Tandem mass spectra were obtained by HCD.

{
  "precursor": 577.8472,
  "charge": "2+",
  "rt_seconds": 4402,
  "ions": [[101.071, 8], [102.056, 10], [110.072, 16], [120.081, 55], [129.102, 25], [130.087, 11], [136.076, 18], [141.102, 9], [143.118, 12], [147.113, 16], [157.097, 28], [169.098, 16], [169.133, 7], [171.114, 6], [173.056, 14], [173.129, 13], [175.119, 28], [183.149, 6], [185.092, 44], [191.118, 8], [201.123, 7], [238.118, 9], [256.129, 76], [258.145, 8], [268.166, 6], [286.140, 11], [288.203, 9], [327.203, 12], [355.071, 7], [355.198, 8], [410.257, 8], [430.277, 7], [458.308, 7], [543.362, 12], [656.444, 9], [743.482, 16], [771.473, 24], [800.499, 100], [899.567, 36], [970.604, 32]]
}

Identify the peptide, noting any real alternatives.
{"SPAVGSILAAIR": 0.99}

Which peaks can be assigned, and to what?
175.119 = y(1), 288.203 = y(2), 430.277 = y(4), 543.362 = y(5), 656.444 = y(6), 743.482 = y(7), 800.499 = y(8), 899.567 = y(9), 970.604 = y(10), 185.092 = b(2), 256.129 = b(3), 355.198 = b(4), 238.118 = b(3)-H2O, 157.097 = a(2), 327.203 = a(4), 141.102 = int(PA-CO), 143.118 = int(AV-CO), 169.098 = int(PA), 171.114 = int(AV), 173.129 = int(SI-CO), 201.123 = int(SI), 258.145 = int(GSI), 268.166 = int(PAV)

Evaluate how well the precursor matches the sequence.
That is an error of -1.8 ppm, since the calculated m/z is 577.8482.

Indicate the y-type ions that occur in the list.
y1, y2, y4, y5, y6, y7, y8, y9 and y10.